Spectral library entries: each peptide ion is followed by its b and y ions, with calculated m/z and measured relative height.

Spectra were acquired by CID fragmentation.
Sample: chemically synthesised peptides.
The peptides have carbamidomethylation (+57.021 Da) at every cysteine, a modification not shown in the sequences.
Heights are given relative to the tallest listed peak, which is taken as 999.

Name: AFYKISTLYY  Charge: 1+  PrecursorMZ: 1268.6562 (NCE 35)
> (382.176) 20 [b3+]
> (510.271) 60 [b4+]
> (623.355) 320 [b5+]
> (710.387) 140 [b6+]
> (759.392) 10 [y6+]
> (811.435) 210 [b7+]
> (887.487) 90 [y7+]
> (924.519) 879 [b8+]
> (1050.551) 60 [y8+]
> (1087.582) 999 [b9+]

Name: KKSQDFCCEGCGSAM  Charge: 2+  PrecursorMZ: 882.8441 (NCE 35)
> (257.197) 10 [b2+]
> (308.127) 20 [y3+]
> (344.229) 20 [b3+]
> (365.149) 10 [y4+]
> (472.288) 40 [b4+]
> (525.180) 50 [y5+]
> (582.201) 110 [y6+]
> (587.315) 220 [b5+]
> (592.247) 20 [b9++]
> (620.758) 30 [b10++]
> (700.773) 190 [b11++]
> (711.244) 60 [y7+]
> (729.284) 140 [b12++]
> (734.383) 240 [b6+]
> (772.800) 490 [b13++]
> (808.319) 999 [b14++]
> (818.797) 120 [y14++]
> (871.274) 60 [y8+]
> (894.414) 120 [b7+]
> (1031.305) 120 [y9+]
> (1054.444) 110 [b8+]
> (1178.373) 160 [y10+]
> (1183.487) 360 [b9+]
> (1240.509) 110 [b10+]
> (1293.400) 20 [y11+]
> (1400.539) 80 [b11+]
> (1421.459) 30 [y12+]
> (1457.561) 20 [b12+]
> (1508.491) 80 [y13+]
> (1636.586) 30 [y14+]

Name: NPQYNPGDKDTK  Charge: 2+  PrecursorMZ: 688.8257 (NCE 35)
> (212.103) 24 [b2+]
> (248.160) 411 [y2+]
> (340.162) 118 [b3+]
> (363.187) 59 [y3+]
> (491.282) 341 [y4+]
> (503.225) 153 [b4+]
> (565.249) 47 [b10++]
> (583.278) 259 [y10++]
> (606.309) 47 [y5+]
> (615.773) 47 [b11++]
> (617.268) 223 [b5+]
> (631.804) 999 [y11++]
> (663.331) 118 [y6+]
> (760.384) 529 [y7+]
> (874.427) 376 [y8+]
> (886.369) 259 [b8+]
> (1014.464) 24 [b9+]
> (1037.490) 411 [y9+]
> (1129.491) 976 [b10+]
> (1165.548) 47 [y10+]
> (1230.539) 106 [b11+]